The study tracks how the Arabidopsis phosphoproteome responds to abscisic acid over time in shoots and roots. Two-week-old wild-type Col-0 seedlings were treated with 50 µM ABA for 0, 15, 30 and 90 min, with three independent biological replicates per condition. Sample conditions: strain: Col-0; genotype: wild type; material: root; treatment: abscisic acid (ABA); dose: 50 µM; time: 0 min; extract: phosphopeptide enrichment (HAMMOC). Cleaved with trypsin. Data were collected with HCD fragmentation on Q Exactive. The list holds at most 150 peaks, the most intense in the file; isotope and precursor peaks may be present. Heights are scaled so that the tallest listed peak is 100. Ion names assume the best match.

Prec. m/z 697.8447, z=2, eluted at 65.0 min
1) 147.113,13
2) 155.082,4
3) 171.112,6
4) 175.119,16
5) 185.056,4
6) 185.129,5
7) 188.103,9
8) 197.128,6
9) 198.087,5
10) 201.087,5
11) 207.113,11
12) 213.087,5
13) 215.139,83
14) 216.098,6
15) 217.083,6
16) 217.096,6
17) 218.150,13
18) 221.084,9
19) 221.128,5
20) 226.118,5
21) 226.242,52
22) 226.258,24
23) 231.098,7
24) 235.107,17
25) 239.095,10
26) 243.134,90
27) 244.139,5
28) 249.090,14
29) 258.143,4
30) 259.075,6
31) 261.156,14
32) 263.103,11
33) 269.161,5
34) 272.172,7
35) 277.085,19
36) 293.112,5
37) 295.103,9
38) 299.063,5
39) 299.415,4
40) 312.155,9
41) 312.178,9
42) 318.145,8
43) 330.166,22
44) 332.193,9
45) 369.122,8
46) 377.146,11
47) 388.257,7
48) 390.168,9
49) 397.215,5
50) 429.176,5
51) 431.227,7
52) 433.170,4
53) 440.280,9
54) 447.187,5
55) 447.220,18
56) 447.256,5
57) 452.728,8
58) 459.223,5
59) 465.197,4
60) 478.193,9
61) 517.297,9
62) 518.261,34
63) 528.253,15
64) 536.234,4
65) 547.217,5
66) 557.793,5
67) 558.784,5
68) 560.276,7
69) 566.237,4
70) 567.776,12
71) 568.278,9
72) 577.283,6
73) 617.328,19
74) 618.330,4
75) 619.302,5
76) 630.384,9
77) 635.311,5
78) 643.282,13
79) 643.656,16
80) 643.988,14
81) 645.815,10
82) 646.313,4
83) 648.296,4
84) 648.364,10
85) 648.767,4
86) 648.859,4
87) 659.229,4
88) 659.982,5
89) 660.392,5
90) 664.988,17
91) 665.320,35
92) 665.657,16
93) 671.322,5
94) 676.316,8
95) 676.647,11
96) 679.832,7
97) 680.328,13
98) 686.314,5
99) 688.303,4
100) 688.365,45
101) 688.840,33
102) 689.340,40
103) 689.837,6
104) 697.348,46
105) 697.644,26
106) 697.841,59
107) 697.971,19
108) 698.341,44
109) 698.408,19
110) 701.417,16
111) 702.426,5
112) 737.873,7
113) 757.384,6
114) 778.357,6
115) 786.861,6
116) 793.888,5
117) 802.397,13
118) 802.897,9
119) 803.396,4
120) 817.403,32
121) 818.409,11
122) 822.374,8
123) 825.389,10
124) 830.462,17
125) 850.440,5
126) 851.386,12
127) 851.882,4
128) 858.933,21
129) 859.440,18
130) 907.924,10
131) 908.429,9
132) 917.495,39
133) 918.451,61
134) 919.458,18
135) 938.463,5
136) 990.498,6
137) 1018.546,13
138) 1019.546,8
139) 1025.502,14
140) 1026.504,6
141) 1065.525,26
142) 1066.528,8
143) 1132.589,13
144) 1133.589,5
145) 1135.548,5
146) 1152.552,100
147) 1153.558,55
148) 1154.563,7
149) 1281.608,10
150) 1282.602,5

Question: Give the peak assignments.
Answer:
m/z 147.113: y1+
m/z 171.112: int. AV
m/z 201.087: int. EA
m/z 207.113: int. SF-CO
m/z 213.087: int. TE-H2O
m/z 215.139: a2+
m/z 217.083: int. ES
m/z 217.096: int. SF-H2O
m/z 231.098: int. TE
m/z 235.107: int. SF
m/z 243.134: b2+
m/z 244.139: b2+ iso1
m/z 261.156: y2+
m/z 312.155: b3-H2O+
m/z 330.166: b3+
m/z 332.193: y3+
m/z 447.220: y4+
m/z 459.223: b4-H2O+
m/z 465.197: int. ESFT
m/z 518.261: y5+
m/z 560.276: b5-H2O+
m/z 567.776: y11-H2O++
m/z 568.278: y11-H2O++ iso1
m/z 617.328: y6+
m/z 618.330: y6+ iso1
m/z 688.365: y7+
m/z 688.840: parent-H2O++
m/z 689.340: parent-NH3++
m/z 689.837: parent-NH3++ iso1
m/z 697.841: parent++
m/z 698.341: parent++ iso1
m/z 778.357: b7+
m/z 817.403: y8+
m/z 818.409: y8+ iso1
m/z 918.451: y9+
m/z 919.458: y9+ iso1
m/z 1065.525: y10+
m/z 1066.528: y10+ iso1
m/z 1152.552: y11+
m/z 1153.558: y11+ iso1
m/z 1154.563: y11+ iso2
m/z 1281.608: y12+
m/z 1282.602: y12+ iso1

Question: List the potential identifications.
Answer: {"LESFTEAVADANK": "confident, 99%"}

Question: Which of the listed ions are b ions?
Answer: b2, b3 and b7.